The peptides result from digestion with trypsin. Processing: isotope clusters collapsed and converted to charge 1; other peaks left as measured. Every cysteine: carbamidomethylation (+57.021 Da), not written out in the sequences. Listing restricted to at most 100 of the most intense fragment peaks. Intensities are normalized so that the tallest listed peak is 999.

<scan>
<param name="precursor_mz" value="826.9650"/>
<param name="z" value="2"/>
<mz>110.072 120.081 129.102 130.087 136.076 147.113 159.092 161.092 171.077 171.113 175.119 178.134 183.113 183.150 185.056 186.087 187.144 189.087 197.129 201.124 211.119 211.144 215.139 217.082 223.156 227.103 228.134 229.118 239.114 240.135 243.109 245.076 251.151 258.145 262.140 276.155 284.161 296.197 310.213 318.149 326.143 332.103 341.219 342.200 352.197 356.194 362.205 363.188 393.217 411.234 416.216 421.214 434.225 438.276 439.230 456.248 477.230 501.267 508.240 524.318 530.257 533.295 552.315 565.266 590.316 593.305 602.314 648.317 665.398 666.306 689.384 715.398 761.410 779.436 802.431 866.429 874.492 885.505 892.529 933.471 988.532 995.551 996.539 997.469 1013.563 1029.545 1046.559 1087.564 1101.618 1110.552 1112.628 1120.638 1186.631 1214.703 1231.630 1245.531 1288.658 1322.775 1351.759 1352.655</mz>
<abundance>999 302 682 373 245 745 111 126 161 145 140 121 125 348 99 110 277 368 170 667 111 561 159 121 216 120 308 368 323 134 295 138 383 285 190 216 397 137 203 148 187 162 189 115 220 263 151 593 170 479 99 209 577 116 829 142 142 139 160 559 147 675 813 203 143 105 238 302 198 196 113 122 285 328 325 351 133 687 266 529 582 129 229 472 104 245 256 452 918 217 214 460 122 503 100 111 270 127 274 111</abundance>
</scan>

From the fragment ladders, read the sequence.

With m/z 826.9650 and charge 2+, the precursor has a neutral mass of 1651.915 Da.

The y ions, taken from the C-terminus, build up from water plus a proton (19.018):
y1 147.113: +128.095 = K
y2 276.155: +129.042 = E
y3 363.188: +87.033 = S
y4 434.225: +71.037 = A
y5 533.295: +99.070 = V
y6 648.317: +115.022 = D
y7 761.410: +113.093 = L/I
y8 874.492: +113.082 = L/I
y9 988.532: +114.040 = N
y10 1101.618: +113.086 = L/I
y11 1214.703: +113.085 = L/I
y12 1351.759: +137.056 = H
The last y ion falls 301.16 short of MH+, which corresponds to a gap (residues unknown)

From a start of one proton (1.007), the b ions read from the N-terminal end:
b2 201.124: +200.117 = perhaps L/I + S, or T + V (order unknown)
b4 439.230: +238.106 = perhaps H + T (order unknown)
b5 552.315: +113.085 = L/I
b6 665.398: +113.083 = L/I
b7 779.436: +114.038 = N
b8 892.529: +113.093 = L/I
b10 1120.638: +228.109 = perhaps D + L/I, or E + V, or M + P (order unknown)

Given the precursor mass, the b ion at 201.124 and the y ion at 1351.759 break bonds that are 101.05 apart: T

The steps fix [gap 200.117]THLLNLLDVASEK, where a mass stands for residues that they leave open. Mass does not tell L from I, so L stands for either.

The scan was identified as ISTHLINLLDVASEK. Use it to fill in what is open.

IS accounts for the 200.117 gap (calc. 200.116).
Whole peptide: calculated 1651.914 Da, measured 1651.915.

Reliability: 0.99
Annotation:
* 110.07 = Imm-H
* 1101.62 = y10
* 439.23 = b4
* 552.32 = b5
* 147.11 = y1
* 129.10 = y1-18
* 533.30 = y5
* 201.12 = b2
* 363.19 = y3
* 988.53 = y9
* 434.23 = y4
* 524.32 = a5
* 1214.70 = y11
* 411.23 = a4
* 1120.64 = b10
* 284.16 = b3-18
* 251.15 = int HL
* 130.09 = y1-17
* 229.12 = int LD
* 189.09 = int ST
* 779.44 = b7
* 239.11 = int TH
* 228.13 = int IN
* 648.32 = y6
* 258.15 = y2-18
* 761.41 = y7
* 1351.76 = y12
* 892.53 = b8
* 352.20 = int THL
* 276.16 = y2
* 223.16 = int HL-28
* 665.40 = b6
* 341.22 = int LIN
* 171.08 = int ST-18
* 171.11 = int VA
* 456.25 = int NLLD
* 874.49 = y8
* 161.09 = int ST-28
* 183.11 = b2-18
* 217.08 = int SE
* 342.20 = int LLD
* 689.38 = b13^2
* 211.12 = int TH-28
* 416.22 = y4-18